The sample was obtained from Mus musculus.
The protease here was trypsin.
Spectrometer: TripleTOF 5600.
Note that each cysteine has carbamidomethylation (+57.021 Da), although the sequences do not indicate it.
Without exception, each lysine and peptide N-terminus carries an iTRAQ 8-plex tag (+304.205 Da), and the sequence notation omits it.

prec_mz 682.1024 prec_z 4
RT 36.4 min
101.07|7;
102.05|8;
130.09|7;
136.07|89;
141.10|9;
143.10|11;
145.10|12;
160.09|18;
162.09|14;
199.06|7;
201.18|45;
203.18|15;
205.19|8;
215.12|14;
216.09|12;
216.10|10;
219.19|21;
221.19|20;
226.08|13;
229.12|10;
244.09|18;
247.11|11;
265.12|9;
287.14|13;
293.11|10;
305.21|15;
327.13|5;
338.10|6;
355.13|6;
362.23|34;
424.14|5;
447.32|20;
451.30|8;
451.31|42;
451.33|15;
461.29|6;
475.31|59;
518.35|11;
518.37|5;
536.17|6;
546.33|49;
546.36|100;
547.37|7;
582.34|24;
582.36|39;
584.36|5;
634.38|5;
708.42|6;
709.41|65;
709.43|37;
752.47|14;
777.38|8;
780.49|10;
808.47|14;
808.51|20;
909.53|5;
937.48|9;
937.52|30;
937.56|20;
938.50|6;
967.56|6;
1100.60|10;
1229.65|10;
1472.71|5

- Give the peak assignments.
  101.07 [imm(Q)] | 102.05 [imm(E)] | 136.07 [imm(Y)] | 226.08 [EN-H2O internal] | 229.12 [VE internal] | 244.09 [EN internal] | 287.14 [SQA internal] | 305.21 [cleaved tag] | 362.23 [b1] | 447.32 [a2] | 451.31 [y1] | 518.35 [a3] | 546.36 [b3] | 582.36 [y2] | 709.41 [b4] | 752.47 [y4] | 909.53 [a6] | 937.52 [b6] | 967.56 [y6] | 1100.60 [b7] | 1229.65 [b8] | 1472.71 [b10]

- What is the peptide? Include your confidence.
  GLAYVEYENESQASQAVMK, 99%